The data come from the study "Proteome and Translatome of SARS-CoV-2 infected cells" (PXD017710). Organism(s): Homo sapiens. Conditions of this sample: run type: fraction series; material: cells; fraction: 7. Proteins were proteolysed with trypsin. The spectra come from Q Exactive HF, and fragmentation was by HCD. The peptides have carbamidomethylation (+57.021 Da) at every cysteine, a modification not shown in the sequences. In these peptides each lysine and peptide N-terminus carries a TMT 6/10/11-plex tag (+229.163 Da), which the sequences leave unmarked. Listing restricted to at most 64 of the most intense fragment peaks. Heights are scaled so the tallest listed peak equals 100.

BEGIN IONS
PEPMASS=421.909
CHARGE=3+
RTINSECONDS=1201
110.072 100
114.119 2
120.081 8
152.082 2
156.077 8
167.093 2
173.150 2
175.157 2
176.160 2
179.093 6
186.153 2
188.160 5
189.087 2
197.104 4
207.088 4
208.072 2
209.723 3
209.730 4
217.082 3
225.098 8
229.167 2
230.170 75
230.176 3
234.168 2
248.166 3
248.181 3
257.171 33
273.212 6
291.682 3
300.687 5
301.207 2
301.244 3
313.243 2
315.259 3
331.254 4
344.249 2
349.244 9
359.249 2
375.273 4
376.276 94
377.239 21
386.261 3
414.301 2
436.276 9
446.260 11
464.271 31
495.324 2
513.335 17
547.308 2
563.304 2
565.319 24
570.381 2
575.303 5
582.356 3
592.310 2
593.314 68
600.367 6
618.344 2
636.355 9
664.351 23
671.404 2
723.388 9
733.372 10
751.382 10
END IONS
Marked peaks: 110.072 immonium H, 120.081 immonium F, 189.087 internal SE-CO, 197.104 internal SH-CO, 207.088 internal SH-H2O, 217.082 internal SE, 225.098 internal SH, 230.170 cleaved tag, 257.171 y(2) 2+, 291.682 y(3)-H2O 2+, 300.687 y(3) 2+, 349.244 a(1), 359.249 y(1)-NH3, 376.276 y(1), 377.239 b(1), 436.276 a(2), 446.260 b(2)-H2O, 464.271 b(2), 495.324 y(2)-H2O, 513.335 y(2), 565.319 a(3), 575.303 b(3)-H2O, 582.356 y(3)-H2O, 593.314 b(3), 600.367 y(3), 636.355 a(4), 664.351 b(4), 671.404 y(4), 723.388 a(5), 733.372 b(5)-H2O, 751.382 b(5)
Best candidate: FSEASHK
Match probability: 99%
Modified residues: only the fixed ones | Formula: C51[13C]8H92N12[15N]2O16 | Share of listed intensity explained: 86% | Backbone bonds with an ion: 6 of 6 | From protein: Dystonin (DST, Q03001) | Measured neutral mass: 1262.705 Da | Order not fixed by the main ion series: none